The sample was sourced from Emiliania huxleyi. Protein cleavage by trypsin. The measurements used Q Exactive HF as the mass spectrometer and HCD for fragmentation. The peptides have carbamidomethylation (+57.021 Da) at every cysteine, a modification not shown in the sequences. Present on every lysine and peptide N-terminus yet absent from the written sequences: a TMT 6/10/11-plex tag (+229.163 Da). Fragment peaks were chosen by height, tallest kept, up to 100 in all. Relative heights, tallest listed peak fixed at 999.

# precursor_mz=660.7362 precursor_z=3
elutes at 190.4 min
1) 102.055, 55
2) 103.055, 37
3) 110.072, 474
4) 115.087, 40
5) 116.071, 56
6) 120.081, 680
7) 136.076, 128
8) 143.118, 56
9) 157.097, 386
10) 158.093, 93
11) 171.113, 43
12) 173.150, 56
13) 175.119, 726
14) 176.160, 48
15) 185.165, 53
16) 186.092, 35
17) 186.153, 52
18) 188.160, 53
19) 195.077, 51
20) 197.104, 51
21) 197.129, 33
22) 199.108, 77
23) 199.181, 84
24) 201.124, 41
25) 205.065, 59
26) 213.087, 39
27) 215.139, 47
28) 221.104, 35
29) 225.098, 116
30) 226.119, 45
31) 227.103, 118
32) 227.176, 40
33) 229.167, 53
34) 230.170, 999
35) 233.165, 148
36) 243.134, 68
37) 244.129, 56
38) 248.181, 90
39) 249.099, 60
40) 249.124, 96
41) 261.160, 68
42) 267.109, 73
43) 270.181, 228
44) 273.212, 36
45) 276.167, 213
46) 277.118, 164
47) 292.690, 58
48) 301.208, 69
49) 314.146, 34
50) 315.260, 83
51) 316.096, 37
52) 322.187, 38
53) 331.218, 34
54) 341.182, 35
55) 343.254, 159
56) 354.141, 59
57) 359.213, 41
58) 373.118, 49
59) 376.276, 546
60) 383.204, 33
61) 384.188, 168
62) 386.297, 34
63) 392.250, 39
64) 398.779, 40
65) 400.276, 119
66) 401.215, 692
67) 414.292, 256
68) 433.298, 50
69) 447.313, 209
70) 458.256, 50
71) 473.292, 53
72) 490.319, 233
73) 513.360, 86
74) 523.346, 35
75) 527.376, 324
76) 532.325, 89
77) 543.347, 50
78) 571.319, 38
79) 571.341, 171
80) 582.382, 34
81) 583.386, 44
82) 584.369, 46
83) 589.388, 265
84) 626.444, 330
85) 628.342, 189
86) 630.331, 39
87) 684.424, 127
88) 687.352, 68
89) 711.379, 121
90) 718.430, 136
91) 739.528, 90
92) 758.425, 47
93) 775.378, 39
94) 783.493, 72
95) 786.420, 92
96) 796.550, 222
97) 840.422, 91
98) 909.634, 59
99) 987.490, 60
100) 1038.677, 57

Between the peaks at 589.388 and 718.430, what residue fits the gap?
The gap comes to 129.042. The residue that fits is glutamate (E), residue mass 129.043.

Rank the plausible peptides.
1. LALVLGLESHEVNK | confident

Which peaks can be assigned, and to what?
102.06 imm E; 110.07 imm H; 230.17 whole tag; 270.18 VLG internal; 315.26 a1; 343.25 b1; 354.14 ESH internal; 376.28 y1; 386.30 a2; 414.29 b2; 473.29 y2-NH3; 490.32 y2; 527.38 b3; 589.39 y3; 626.44 b4; 718.43 y4; 739.53 b5; 796.55 b6; 909.63 b7; 1038.68 b8

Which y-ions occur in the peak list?
y1, y2, y3 and y4.

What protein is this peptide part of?
Tic110 (Tic110, R1ELU4), residues 791 to 804 (not unique: other genes encoding it, 1).